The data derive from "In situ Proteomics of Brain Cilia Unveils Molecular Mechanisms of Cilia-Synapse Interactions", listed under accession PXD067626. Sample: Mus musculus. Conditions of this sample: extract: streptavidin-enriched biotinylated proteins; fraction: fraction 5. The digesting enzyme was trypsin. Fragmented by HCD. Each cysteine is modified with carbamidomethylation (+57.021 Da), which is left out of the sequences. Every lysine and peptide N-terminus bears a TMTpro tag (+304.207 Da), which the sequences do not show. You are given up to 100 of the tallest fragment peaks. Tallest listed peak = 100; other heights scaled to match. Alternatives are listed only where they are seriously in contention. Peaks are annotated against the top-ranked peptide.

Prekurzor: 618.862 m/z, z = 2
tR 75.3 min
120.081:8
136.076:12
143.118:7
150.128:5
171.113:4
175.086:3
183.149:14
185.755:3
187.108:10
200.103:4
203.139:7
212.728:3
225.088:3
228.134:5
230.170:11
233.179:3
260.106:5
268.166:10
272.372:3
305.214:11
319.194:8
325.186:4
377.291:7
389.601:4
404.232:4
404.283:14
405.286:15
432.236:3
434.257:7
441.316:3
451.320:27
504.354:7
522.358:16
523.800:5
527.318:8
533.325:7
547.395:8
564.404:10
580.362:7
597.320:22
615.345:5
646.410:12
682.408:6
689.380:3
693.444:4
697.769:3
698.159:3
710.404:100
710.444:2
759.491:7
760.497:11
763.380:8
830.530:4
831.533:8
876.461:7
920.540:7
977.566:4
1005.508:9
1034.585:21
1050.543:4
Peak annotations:
- imm(Y), 136.076
- y2, 203.139
- int(IGG), 228.134
- int(PIG), 268.166
- intact tag, 305.214
- int(PIGG), 325.186
- b1, 434.257
- y6, 527.318
- b2, 597.320
- a3, 682.408
- b3, 710.404
- b5, 920.540
- b6, 977.566
- b7, 1034.585
Proposed peptide: EYLPIGGLA - very high
Modified residues: only the fixed ones
Intensity explained: 41%
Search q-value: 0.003
Protein's organism: Mus musculus
Measured neutral mass: 1235.709 Da
Order not shown by the fragments: P4-I5, L8-A9